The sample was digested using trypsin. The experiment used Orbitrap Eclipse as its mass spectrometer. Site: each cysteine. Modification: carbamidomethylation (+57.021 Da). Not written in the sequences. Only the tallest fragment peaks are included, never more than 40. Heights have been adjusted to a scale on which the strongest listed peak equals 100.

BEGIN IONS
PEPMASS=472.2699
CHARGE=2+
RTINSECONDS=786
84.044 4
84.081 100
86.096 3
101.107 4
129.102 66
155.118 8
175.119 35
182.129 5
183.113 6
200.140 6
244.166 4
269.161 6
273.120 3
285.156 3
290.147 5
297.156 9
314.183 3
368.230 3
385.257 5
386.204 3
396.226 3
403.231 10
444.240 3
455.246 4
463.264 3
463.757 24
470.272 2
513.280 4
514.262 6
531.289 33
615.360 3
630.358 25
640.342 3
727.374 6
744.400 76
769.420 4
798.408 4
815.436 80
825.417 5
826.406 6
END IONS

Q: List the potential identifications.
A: KANVQLDR
How sure: 0.99

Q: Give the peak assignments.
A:
y1 175.119
y2 290.147
y3 403.231
y4 531.289
y5 630.358
y6 744.400
y7 815.436
b2 200.140
b3 314.183
b7 769.420
y2-NH3 273.120
y3-NH3 386.204
y4-H2O 513.280
y4-NH3 514.262
y6-NH3 727.374
y7-NH3 798.408
b2-H2O 182.129
b2-NH3 183.113
b3-NH3 297.156
b4-NH3 396.226
a1 101.107
parent-H2O++ 463.264
parent-NH3++ 463.757
int(ANV) 285.156
Imm-Q-NH3 84.044
Imm-K-NH3 84.081
Imm-L/I 86.096

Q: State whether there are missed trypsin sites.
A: Uncut after K1; total 1.

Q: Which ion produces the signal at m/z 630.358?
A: m/z 630.358, ion y5, the last 5 residues (VQLDR), charge 1+.

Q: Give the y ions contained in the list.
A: y1, y2, y3, y4, y5, y6 and y7.

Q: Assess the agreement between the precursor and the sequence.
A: The calculated value is m/z 472.2696, and the resulting error is +0.6 ppm.